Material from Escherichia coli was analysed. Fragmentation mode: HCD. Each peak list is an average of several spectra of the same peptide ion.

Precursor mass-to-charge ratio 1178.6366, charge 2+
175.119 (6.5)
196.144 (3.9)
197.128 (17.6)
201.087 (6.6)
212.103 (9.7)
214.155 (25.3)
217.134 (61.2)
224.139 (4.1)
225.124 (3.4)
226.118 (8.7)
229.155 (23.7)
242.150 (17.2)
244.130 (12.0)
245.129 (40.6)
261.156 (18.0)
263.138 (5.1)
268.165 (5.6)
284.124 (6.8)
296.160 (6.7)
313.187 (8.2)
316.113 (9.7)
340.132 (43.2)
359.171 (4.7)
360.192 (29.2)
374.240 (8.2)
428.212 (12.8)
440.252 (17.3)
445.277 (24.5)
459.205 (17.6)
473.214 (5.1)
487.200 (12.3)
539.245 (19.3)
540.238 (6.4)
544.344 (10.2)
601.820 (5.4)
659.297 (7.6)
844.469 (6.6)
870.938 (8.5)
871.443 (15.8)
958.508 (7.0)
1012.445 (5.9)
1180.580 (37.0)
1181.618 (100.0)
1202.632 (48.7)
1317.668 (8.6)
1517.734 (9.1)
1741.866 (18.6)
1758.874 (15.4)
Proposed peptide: ISLGVKQLAEDPFNNWVALNK
Certainty: near certain, 99%
Could also be: none in contention
Modifications: none; Calculated monoisotopic mass: 2355.2587 Da; Bonds covered: 10 of 20; From protein: Small ribosomal subunit protein bS1 (rpsA, P0AG67); Location: 429-449; Protein's organism: Escherichia coli; Residues whose order the peaks leave open: I1-K6, Q7-L8, A9-E10, P12-F13, N15-W16, N20-K21
Assignments:
244.13: y2-NH3+
261.16: y2+
313.19: int(QLA)
316.11: int(AED)
359.17: int(PFN)
374.24: y3+
445.28: y4+
473.21: int(PFNN)
544.34: y5+
601.82: y10++
659.30: int(PFNNW)
844.47: y7+
870.94: y15-H2O++
871.44: y15-H2O++ iso1
958.51: y8+
1202.63: y10+
1317.67: y11+
1517.73: y13+
1741.87: y15-NH3+
1758.87: y15+